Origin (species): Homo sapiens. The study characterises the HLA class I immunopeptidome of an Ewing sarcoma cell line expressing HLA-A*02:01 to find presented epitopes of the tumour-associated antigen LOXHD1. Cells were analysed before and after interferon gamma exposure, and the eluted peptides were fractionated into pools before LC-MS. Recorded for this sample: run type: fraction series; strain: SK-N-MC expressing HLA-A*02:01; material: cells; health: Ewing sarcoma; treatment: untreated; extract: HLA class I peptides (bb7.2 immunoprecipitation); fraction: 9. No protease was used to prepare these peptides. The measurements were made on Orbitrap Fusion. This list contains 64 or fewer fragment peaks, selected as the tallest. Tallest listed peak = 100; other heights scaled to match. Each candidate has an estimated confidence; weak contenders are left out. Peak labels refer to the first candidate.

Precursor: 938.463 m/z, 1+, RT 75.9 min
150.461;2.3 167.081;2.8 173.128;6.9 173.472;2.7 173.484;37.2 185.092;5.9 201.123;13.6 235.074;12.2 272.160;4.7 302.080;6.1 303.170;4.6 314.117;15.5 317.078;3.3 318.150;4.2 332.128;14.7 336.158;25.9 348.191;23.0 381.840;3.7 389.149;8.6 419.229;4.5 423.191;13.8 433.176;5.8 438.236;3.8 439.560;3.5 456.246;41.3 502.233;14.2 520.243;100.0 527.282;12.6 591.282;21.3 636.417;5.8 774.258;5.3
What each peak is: 336.158 = y3; 423.191 = y4; 520.243 = y5; 591.282 = y6; 201.123 = b2; 348.191 = b3; 419.229 = b4; 272.160 = y3-CH4SO; 318.150 = y3-H2O; 456.246 = y5-CH4SO; 502.233 = y5-H2O; 527.282 = y6-CH4SO; 173.128 = a2; 167.081 = int. PS-H2O; 185.092 = int. PS; 235.074 = int. SM(ox); 314.117 = int. PSM(ox)-H2O; 332.128 = int. PSM(ox); 389.149 = int. PSM(ox)G
Best candidate: SLFAPSM(ox)GL [secure, 99%]
Modifications: oxidation on M7
Share of listed intensity explained: 80%
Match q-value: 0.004
From protein: mRNA decay activator protein ZFP36L1 (ZFP36L1, Q07352)
Residues: 260-268
Species: Homo sapiens
Precursor neutral mass: 937.456 Da
Residues the ladder does not order: S1-L2, M7-L9